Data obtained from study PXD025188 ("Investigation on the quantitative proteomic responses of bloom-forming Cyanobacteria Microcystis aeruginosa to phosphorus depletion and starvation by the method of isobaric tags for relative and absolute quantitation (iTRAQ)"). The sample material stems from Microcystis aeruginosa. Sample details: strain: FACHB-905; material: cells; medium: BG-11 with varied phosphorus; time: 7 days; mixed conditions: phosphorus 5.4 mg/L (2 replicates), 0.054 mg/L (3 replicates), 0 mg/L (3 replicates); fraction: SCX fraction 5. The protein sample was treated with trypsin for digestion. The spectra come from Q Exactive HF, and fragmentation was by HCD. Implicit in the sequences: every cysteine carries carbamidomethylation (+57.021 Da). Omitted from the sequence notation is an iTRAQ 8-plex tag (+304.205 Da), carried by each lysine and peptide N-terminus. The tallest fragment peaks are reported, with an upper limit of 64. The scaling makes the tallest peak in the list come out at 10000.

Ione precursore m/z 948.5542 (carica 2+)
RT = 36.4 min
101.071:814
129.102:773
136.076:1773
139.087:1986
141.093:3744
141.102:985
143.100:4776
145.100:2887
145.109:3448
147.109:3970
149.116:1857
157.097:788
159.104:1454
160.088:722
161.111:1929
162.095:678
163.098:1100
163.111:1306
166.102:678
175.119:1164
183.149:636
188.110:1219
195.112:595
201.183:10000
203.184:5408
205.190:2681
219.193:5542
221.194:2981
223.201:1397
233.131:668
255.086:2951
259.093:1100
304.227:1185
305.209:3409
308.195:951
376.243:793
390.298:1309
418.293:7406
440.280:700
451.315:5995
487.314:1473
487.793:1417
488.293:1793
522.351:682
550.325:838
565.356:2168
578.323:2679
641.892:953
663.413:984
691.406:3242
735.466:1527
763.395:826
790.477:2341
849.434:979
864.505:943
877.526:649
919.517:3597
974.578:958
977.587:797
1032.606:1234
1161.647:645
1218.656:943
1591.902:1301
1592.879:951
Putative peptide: LCLVEIEGINK
How sure: very strong
Modifications: only the fixed ones
Bonds covered: 10 of 10
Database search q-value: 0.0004
Protein match: Diaphorase subunit of the bidirectional hydrogenase (hoxU, B0JIR1)
Location: 49-59
Neutral mass: 1895.094 Da
Fragment assignments:
101.071:814 <unassigned>
129.102:773 <unassigned>
136.076:1773 <unassigned>
139.087:1986 <unassigned>
141.093:3744 <unassigned>
141.102:985 <unassigned>
143.100:4776 <unassigned>
145.100:2887 <unassigned>
145.109:3448 <unassigned>
147.109:3970 <unassigned>
149.116:1857 <unassigned>
157.097:788 <unassigned>
159.104:1454 <unassigned>
160.088:722 <unassigned>
161.111:1929 <unassigned>
162.095:678 <unassigned>
163.098:1100 <unassigned>
163.111:1306 <unassigned>
166.102:678 <unassigned>
175.119:1164 <unassigned>
183.149:636 <unassigned>
188.110:1219 <unassigned>
195.112:595 <unassigned>
201.183:10000 <unassigned>
203.184:5408 <unassigned>
205.190:2681 <unassigned>
219.193:5542 <unassigned>
221.194:2981 <unassigned>
223.201:1397 <unassigned>
233.131:668 <unassigned>
255.086:2951 <unassigned>
259.093:1100 <unassigned>
304.227:1185 <unassigned>
305.209:3409 <whole tag>
308.195:951 <unassigned>
376.243:793 <unassigned>
390.298:1309 <a1>
418.293:7406 <b1>
440.280:700 <unassigned>
451.315:5995 <y1>
487.314:1473 <unassigned>
487.793:1417 <unassigned>
488.293:1793 <unassigned>
522.351:682 <unassigned>
550.325:838 <a2>
565.356:2168 <y2>
578.323:2679 <b2>
641.892:953 <unassigned>
663.413:984 <a3>
691.406:3242 <b3>
735.466:1527 <y4>
763.395:826 <unassigned>
790.477:2341 <b4>
849.434:979 <unassigned>
864.505:943 <y5>
877.526:649 <unassigned>
919.517:3597 <b5>
974.578:958 <unassigned>
977.587:797 <y6>
1032.606:1234 <b6>
1161.647:645 <b7>
1218.656:943 <b8>
1591.902:1301 <unassigned>
1592.879:951 <unassigned>